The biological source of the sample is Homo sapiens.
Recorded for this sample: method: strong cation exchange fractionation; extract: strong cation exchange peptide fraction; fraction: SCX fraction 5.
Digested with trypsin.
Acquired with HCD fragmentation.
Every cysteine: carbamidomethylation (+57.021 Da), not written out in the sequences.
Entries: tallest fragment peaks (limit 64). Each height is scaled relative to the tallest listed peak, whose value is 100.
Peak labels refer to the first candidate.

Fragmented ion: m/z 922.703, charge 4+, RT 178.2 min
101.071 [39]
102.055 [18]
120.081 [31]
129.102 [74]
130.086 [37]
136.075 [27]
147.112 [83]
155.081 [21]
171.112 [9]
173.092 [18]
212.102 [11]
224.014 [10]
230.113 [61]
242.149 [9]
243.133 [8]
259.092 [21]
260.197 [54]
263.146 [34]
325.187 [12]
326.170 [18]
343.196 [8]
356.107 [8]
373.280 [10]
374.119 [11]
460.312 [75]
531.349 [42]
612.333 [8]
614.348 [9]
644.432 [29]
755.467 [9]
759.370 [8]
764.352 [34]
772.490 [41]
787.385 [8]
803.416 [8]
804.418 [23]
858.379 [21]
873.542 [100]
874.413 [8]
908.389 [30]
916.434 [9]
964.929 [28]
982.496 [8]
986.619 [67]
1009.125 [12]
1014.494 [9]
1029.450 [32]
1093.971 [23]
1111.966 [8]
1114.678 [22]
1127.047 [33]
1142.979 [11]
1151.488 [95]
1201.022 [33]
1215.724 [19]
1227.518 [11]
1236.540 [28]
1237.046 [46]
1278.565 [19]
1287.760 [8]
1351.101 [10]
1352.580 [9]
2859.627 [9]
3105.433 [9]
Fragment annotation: 147.112: y1 +K, 260.197: y2 +I, 373.280: y3 +I, 460.312: y4 +S, 531.349: y5 +A, 644.432: y6 +L, 772.490: y7 +Q, 873.542: y8 +T, 986.619: y9 +L, 1114.678: y10 +Q, 1215.724: y11 +T, 787.385: b7, 874.413: b8 +S, 908.389: b16(2+), 964.929: b17(2+) +I, 1029.450: b18(2+) +E, 1093.971: b19(2+) +E, 1151.488: b20(2+) +D, 1201.022: b21(2+) +V, 1236.540: b22(2+) +A, 858.379: b23(3+) +T, 1351.101: b24(2+) +Q, 129.102: y1-H2O, 130.086: y1-NH3, 755.467: y7-NH3, 1142.979: b20-NH3(2+), 155.081: internal-AT-H2O, 171.112: internal-VA, 173.092: internal-AT, 212.102: internal-TQ-H2O, 230.113: internal-TQ, 242.149: internal-QI, 243.133: internal-IE, 259.092: internal-EE, 325.187: internal-TQI-H2O, 343.196: internal-TQI, 356.107: internal-EED-H2O, 374.119: internal-EED, 101.071: imm. Q, 102.055: imm. E, 1237.046: b22(2+) isotope
Top hit: KLDSDDLSCQDATHTQIEEDVATQLTQLASIIK via the M+1 peak
P(correct): 90%
Modifications: only the fixed ones
Chemical formula: C154H256N42O60S
Monoisotopic mass: 3685.7993 Da
Taxon: Homo sapiens
Observed mass: 3686.783 Da (M+1 peak)
Stretches of unproven order: K1-L7, C9-Q16